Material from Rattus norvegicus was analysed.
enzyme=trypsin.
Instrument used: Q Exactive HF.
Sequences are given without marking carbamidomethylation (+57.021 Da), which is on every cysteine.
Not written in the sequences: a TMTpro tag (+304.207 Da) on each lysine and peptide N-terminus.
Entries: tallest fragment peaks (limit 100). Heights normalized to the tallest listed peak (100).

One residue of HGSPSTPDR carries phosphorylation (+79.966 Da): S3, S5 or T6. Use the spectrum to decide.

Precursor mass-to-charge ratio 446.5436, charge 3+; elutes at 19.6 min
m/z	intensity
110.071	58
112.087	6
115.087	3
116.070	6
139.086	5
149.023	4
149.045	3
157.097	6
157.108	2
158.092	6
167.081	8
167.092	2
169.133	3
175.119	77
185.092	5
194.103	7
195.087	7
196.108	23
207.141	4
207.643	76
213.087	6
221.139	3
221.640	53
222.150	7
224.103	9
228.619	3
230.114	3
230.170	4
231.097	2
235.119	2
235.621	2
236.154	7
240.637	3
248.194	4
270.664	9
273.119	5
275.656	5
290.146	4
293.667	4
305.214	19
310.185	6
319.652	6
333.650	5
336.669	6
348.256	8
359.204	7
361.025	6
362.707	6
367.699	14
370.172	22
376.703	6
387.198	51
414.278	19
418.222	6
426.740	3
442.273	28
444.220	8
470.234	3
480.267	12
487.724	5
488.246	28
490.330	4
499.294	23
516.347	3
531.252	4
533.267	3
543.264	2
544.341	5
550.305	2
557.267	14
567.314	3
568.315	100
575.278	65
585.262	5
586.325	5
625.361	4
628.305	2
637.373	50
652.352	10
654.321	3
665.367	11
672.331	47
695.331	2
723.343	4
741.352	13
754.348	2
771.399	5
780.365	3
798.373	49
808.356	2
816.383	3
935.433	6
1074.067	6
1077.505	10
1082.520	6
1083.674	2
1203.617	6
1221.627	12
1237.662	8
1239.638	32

The modification sits at S3, so the peptide is HGS[Phospho]PSTPDR. Ion(s) y6++ at 336.669, y5 at 575.278 and y6 at 672.331: match for S3, no match for S5. ion(s): y4 at 488.246, y5 at 575.278 and y6 at 672.331 | fits: S3 | does not fit: T6.

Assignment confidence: 99%
Ion assignments: 175.119 is y1, 290.146 is y2, 387.198 is y3, 194.103 is y3++, 488.246 is y4, 575.278 is y5, 672.331 is y6, 336.669 is y6++, 442.273 is b1, 221.640 is b1++, 499.294 is b2, 333.650 is b3++, 157.108 is y1-H2O, 158.092 is y1-NH3, 273.119 is y2-NH3, 370.172 is y3-NH3, 470.234 is y4-H2O, 235.621 is y4-H2O++, 557.267 is y5-H2O, 654.321 is y6-H2O, 741.352 is y7-H3PO4, 798.373 is y8-H3PO4, 568.315 is b3-H3PO4, 665.367 is b4-H3PO4, 376.703 is b5-H3PO4++, 533.267 is b8-H3PO4++, 414.278 is a1, 157.097 is internal PS-CO, 167.081 is internal PS-H2O, 185.092 is internal PS, 213.087 is internal PD, 110.071 is imm. H, 112.087 is imm. R-NH3, 305.214 is intact tag